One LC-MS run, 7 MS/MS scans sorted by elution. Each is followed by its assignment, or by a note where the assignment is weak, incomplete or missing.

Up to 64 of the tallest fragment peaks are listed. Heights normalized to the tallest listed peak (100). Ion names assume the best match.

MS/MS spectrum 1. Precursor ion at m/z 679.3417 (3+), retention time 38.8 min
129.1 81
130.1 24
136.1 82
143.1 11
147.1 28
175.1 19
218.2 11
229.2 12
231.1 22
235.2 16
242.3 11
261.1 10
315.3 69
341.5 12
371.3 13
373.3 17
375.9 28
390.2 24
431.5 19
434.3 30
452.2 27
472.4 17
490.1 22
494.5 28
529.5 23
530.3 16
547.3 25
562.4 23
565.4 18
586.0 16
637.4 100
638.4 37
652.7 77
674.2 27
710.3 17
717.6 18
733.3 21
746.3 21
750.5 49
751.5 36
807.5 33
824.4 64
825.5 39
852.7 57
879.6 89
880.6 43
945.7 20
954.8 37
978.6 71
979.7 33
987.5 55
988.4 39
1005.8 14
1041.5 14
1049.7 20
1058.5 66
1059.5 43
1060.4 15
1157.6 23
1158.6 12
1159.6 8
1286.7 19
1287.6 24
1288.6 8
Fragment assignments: 147.1 is y(1) +K | 143.1 is b(2)++ +KR | 733.3 is b(6) | 431.5 is b(7)++ +Q | 852.7 is b(20)++ | 129.1 is y(1)-H2O
First choice: KRTFSLQGGGGGGANGGSGGQGK as its M+1 isotope
Posterior probability: 55%
Alternative assignments: NHTLALTETGSVFAFGENK, probability 10%; something unlisted, probability 35%

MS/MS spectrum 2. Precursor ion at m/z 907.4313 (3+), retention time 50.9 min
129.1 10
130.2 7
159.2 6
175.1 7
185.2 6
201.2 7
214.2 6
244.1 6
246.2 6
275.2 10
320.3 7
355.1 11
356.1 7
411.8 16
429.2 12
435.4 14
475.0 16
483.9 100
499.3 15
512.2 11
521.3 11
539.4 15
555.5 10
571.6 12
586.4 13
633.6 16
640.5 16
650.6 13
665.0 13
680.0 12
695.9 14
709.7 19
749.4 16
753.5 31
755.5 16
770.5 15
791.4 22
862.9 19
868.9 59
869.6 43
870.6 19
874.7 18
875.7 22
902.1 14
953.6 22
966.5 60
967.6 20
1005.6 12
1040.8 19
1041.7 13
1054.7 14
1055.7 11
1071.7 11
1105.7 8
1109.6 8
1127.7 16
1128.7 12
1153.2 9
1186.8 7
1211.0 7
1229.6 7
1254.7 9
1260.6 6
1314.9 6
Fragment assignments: 275.2 is y(3) +GAK | 499.3 is y(5) +SH | 869.6 is y(9) | 435.4 is y(9)++ | 966.5 is y(10) +P | 483.9 is y(10)++ | 640.5 is b(6) | 753.5 is b(7) +L | 953.6 is b(9) +SL | 1127.7 is b(11) +SS | 201.2 is y(2)-NH3 | 1109.6 is b(11)-H2O | 868.9 is b(16)-H2O++ | 1040.8 is y(20)++ or b(10) | 870.6 is y(9) isotope | 967.6 is y(10) isotope | 1128.7 is b(11) isotope
First choice: RVAELALSLSSTS(+79.97)DDEPPSSVSHGAK
Posterior probability: 40%
Alternative assignments: RVAELALSLSS(+79.97)TSDDEPPSSVSHGAK, probability 25%; RVAELALSLSST(+79.97)SDDEPPSSVSHGAK, probability 15%; RVAELALSLS(+79.97)STSDDEPPSSVSHGAK, probability 10%; something unlisted, probability 10%
From protein: Cap-specific mRNA (nucleoside-2'-O-)-methyltransferase 1 (CMTR1, Q8N1G2)
Protein's organism: Homo sapiens

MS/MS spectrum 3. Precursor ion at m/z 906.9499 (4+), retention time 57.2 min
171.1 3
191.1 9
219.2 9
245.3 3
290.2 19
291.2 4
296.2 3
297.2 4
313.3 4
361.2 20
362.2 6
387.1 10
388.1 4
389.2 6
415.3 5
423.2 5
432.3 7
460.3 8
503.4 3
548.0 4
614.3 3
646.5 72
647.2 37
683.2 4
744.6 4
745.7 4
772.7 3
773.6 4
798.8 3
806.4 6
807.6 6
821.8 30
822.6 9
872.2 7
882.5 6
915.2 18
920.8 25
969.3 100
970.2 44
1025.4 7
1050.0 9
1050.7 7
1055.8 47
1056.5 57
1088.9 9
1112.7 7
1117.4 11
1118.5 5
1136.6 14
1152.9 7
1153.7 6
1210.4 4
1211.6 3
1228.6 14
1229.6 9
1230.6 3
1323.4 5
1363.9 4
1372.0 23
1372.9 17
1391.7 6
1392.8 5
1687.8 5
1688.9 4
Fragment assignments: 773.6 is y(14)++ | 920.8 is y(17)++ +PTP | 969.3 is y(18)++ +P | 646.5 is y(18)+++ | 1372.0 is y(26)++ | 915.2 is y(26)+++ | 1055.8 is y(30)+++ | 1088.9 is y(31)+++ +V | 1136.6 is y(33)+++ +AA | 219.2 is b(2) +AF | 290.2 is b(3) +A | 361.2 is b(4) +A | 882.5 is b(9) | 1687.8 is b(17) | 1050.0 is y(30)-H2O+++ | 191.1 is a(2) | 432.3 is a(5) | 821.8 is y(15)++ or b(26)+++ | 1117.4 is y(21)++ or b(23)++ | 362.2 is b(4) isotope | 1688.9 is b(17) isotope
First choice: AFAAVPTSHPPEDAPAQPPTPGPAASPEQ(+0.98)LSFRER
Posterior probability: 40%
Alternative assignments: AFAAVPTSHPPEDAPAQ(+0.98)PPTPGPAASPEQLSFRER, probability 25%; something unlisted, probability 35%

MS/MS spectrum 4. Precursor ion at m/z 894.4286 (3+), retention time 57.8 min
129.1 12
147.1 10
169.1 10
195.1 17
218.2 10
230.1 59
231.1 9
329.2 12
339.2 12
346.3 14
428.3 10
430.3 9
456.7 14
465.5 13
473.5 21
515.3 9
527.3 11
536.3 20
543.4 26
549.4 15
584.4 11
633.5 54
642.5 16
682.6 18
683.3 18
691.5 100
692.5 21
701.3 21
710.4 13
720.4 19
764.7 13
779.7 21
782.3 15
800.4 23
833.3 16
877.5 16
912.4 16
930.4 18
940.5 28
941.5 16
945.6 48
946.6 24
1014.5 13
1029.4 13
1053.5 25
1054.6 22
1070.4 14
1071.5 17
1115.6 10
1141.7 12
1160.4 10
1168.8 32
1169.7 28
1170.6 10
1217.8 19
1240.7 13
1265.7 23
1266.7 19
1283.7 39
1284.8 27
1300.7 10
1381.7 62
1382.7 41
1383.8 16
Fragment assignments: none made
First choice: unidentified

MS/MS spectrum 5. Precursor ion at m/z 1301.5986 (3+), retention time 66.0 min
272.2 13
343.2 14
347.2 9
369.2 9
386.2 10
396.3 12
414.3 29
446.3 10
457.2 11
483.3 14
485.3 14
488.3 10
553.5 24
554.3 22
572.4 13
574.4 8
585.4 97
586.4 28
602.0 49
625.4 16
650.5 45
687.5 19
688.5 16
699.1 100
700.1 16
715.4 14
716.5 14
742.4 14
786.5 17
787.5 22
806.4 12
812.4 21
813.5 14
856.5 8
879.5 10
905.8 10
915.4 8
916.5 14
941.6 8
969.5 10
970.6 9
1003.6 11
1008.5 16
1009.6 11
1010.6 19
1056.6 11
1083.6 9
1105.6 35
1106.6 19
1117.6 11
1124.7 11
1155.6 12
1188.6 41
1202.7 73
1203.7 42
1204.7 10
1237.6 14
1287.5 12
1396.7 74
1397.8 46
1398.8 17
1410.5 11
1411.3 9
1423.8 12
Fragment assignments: 488.3 is y(4) | 585.4 is y(5) +P | 1008.5 is y(8) +PYY | 1105.6 is y(9) +P | 553.5 is y(9)++ | 1202.7 is y(10) +P | 602.0 is y(10)++ | 650.5 is y(11)++ +P | 1396.7 is y(12) +P | 699.1 is y(12)++ | 905.8 is y(16)++ | 1410.5 is y(25)++ | 272.2 is b(3) +AAE | 343.2 is b(4) +A | 414.3 is b(5) +A | 485.3 is b(6) +A | 572.4 is b(7) +S | 806.4 is b(9) +AY | 969.5 is b(10) +Y | 1083.6 is b(11) +N | 1237.6 is b(13) +PG | 396.3 is b(5)-H2O | 625.4 is b(8)-H2O | 386.2 is a(5) | 586.4 is y(5) isotope | 1009.6 is y(8) isotope | 1106.6 is y(9) isotope | 1203.7 is y(10) isotope | 1397.8 is y(12) isotope
First choice: AAEAAASAYYNPGNPHNVYMPTSQPPPPPYYPPEDK as its M+1 isotope
Posterior probability: 75%
Alternative assignments: something unlisted, probability 25%

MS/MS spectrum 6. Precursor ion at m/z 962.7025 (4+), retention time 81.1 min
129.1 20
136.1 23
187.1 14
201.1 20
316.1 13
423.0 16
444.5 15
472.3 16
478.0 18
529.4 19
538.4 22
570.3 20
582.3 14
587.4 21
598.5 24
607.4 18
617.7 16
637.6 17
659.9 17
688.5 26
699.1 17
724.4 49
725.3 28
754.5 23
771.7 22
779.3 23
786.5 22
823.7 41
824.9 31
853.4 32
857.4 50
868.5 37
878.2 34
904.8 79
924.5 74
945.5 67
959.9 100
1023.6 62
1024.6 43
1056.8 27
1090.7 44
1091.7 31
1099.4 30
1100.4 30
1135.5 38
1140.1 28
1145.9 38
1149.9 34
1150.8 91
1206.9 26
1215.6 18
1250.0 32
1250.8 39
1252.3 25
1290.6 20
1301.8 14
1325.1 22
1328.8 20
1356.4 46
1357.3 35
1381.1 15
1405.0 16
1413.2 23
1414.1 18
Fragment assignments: 538.4 is y(4) | 724.4 is y(6) +AD | 823.7 is y(7) +V | 924.5 is y(8) +T | 1023.6 is y(9) +V | 904.8 is y(17)++ | 529.4 is b(4) | 423.0 is b(7)++ +EDA | 472.3 is b(8)++ +V | 659.9 is b(11)++ +LM(+15.99)D | 688.5 is b(12)++ +G | 1099.4 is b(20)++ | 1356.4 is b(25)++ | 1090.7 is b(20)-H2O++ | 1140.1 is b(21)-H2O++ | 129.1 is a(1) | 1290.6 is a(11) or y(12)-NH3 | 136.1 is Imm-Y | 725.3 is y(6) isotope | 1024.6 is y(9) isotope
First choice: RRTDEDAVLM(+15.99)DGMTESDTASVNENGLVTVADYISR as its M+1 isotope
Posterior probability: 55%
Alternative assignments: RRTDEDAVLM(+15.99)DGMTESDTASVNEN(+0.98)GLVTVADYISR, probability 20%; RRTDEDAVLM(+15.99)DGMTESDTASVN(+0.98)ENGLVTVADYISR, probability 5%; RRTDEDAVLMDGM(+15.99)TESDTASVNENGLVTVADYISR as its M+1 isotope, probability 5%
From protein: RNA-binding protein FXR1 (FXR1, P51114)
Protein's organism: Homo sapiens

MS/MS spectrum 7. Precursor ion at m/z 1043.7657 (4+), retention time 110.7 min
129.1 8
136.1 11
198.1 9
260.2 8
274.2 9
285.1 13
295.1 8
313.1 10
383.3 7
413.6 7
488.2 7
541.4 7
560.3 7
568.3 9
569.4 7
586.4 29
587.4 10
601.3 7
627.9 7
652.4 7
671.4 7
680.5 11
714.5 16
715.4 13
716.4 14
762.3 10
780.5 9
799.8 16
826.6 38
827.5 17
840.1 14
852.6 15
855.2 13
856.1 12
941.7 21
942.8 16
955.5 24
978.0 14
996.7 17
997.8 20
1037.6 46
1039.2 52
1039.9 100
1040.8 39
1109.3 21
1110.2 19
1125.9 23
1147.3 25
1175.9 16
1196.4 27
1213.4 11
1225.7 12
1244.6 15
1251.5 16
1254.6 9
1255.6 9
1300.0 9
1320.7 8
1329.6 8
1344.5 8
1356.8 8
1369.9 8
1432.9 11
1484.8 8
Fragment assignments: none made
First choice: unknown

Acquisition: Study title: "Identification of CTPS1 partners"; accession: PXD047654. The specimen is from Homo sapiens. The study asks which proteins associate with the CTP synthetase CTPS1. GFP-tagged CTPS1 or GFP alone was stably expressed in CTPS1-knockout HEK293T cells and pulled down with anti-GFP beads for interactor identification by LC-MS/MS, with four independent samples per bait. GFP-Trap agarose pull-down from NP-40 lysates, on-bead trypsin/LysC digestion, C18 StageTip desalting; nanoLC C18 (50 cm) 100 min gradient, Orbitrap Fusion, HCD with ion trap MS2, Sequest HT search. Sample conditions: strain: HEK293T; material: cells; extract: GFP-Trap immunoprecipitate, on-bead tryptic digest. Proteolysis: trypsin. Note that the data were acquired on Orbitrap Fusion with HCD fragmentation. Fragments were measured at unit resolution, so match them within 0.5 m/z.